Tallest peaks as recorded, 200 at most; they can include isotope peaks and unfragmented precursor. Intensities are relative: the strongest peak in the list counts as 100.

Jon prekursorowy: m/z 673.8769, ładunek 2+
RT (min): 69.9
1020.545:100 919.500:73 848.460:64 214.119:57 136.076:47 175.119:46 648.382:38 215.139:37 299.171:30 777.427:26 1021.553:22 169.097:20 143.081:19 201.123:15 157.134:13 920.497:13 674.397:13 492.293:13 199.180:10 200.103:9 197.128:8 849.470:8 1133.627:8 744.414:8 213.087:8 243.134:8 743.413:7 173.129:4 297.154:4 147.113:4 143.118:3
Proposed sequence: AAALTAAEGVGLFR
Certainty: 0.99
Formula: C60H99N17O18; Measured neutral mass: 1345.739 Da
Identified fragments:
y1 175.119
y4 492.293
y6 648.382
y7 777.427
y8 848.460
y9 919.500
y10 1020.545
y11 1133.627
b2 143.081
b3 214.119
internal LT-H2O 197.128
internal LT 215.139
y8 iso1 849.470
y9 iso1 920.497
y10 iso1 1021.553

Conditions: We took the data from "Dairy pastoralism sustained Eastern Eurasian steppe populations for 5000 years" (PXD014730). Protease: trypsin. Instrument | Q Exactive.